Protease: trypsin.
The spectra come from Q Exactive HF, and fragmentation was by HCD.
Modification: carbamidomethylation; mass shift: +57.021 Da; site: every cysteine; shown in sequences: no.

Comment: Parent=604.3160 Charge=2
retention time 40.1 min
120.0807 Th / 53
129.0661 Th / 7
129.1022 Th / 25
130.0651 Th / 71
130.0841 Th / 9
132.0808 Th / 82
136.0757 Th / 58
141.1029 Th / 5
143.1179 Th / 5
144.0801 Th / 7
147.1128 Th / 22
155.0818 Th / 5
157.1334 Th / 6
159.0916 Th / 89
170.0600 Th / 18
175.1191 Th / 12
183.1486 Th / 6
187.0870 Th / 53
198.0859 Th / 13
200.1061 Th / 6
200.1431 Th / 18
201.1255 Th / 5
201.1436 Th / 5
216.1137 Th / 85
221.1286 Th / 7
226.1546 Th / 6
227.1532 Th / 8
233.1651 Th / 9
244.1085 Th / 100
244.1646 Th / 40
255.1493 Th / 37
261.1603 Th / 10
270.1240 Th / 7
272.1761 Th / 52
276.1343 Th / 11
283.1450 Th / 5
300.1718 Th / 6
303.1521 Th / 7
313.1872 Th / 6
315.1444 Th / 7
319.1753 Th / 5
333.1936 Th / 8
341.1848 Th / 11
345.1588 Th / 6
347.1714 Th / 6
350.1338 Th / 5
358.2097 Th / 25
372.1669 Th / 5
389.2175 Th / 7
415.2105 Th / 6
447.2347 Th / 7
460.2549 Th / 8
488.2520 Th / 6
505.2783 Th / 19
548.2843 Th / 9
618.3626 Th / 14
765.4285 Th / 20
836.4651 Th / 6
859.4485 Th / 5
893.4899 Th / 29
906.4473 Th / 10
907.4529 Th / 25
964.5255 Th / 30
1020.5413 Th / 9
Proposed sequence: GWAGAFLFNPK, probability 99%
Mods: none; Elemental formula: C60H82N14O13; Precursor mass error: -0.9 ppm; Backbone bonds with an ion: 9 of 10; Observed mass: 1206.617 Da; Stretches of unproven order: G1-W2
Interpreted peaks: {"immonium F": 120.0807, "int. AG": 129.0661, "y1-H2O+": 129.1022, "y1-NH3+": 130.0841, "y1+": 147.1128, "immonium W": 159.0916, "a2+": 216.1137, "y2-H2O+": 226.1546, "int. FL-CO": 233.1651, "b2+": 244.1085, "y2+": 244.1646, "int. FL": 261.1603, "int. GAF": 276.1343, "b3+": 315.1444, "y3-NH3+": 341.1848, "int. AGAF": 347.1714, "y3+": 358.2097, "b4+": 372.1669, "int. GAFL": 389.2175, "y4-NH3+": 488.2520, "y4+": 505.2783, "y5+": 618.3626, "y6+": 765.4285, "y7+": 836.4651, "y8+": 893.4899, "y9+": 964.5255}